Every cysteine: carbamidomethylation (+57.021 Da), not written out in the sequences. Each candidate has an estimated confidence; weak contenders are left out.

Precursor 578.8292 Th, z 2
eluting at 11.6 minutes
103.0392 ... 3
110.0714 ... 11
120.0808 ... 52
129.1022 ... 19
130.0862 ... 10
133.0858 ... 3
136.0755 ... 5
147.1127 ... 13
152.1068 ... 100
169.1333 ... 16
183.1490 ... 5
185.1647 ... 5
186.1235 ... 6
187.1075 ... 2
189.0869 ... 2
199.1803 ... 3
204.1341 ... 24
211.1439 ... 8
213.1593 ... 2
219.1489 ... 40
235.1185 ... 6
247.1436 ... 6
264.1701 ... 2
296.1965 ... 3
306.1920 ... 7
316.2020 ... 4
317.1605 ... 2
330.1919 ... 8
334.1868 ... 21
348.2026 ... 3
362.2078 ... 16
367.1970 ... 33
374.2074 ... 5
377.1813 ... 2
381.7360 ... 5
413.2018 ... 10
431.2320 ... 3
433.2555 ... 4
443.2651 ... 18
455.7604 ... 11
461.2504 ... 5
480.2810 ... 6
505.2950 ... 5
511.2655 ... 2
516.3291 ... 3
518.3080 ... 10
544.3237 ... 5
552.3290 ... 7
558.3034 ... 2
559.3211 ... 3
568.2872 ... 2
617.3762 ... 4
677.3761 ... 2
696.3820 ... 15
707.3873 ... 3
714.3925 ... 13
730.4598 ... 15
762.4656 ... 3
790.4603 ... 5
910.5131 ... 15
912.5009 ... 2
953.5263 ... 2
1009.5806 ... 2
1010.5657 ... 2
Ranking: {"FVK[+68.0262]HPIYGK": "99%"}
Modified residues: crotonylation on K3 | Formula: C58H85N13O12 | Explained intensity: 60% | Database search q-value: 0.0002 | Precursor neutral mass: 1155.644 Da | Order not fixed by the main ion series: H4-P5
Ion assignments: 120.0808 = imm F | 219.1489 = a2 | 367.1970 = y3 | 204.1341 = y2 | 334.1868 = int. K[+68.0262]H | 129.1022 = y1-H2O | 443.2651 = b3 | 910.5131 = y7 | 714.3925 = y6 | 147.1127 = y1 | 110.0714 = imm H | 455.7604 = y7++ | 130.0862 = y1-NH3 | 211.1439 = int. PI | 306.1920 = int. K[+68.0262]H-CO | 186.1235 = y2-H2O | 247.1436 = b2 | 480.2810 = y4 | 235.1185 = int. HP | 505.2950 = y8++ | 183.1490 = int. PI-CO | 136.0755 = imm Y | 544.3237 = int. K[+68.0262]HPI | 790.4603 = b6 | 374.2074 = int. PIY | 433.2555 = int. VK[+68.0262]H | 296.1965 = int. VK[+68.0262] | 348.2026 = int. HPI | 431.2320 = int. PIYG | 762.4656 = a6 | 1009.5806 = y8 | 187.1075 = y2-NH3 | 511.2655 = int. HPIY | 677.3761 = b5 | 953.5263 = b7

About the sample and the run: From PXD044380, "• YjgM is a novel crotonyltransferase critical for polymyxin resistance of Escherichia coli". Biological source: Escherichia coli. Conditions of this sample: material: whole-cell protein; genotype: wild type; extract: crotonyl-lysine peptide enrichment. Cleavage enzyme: trypsin. Run on Q Exactive, fragmented with HCD.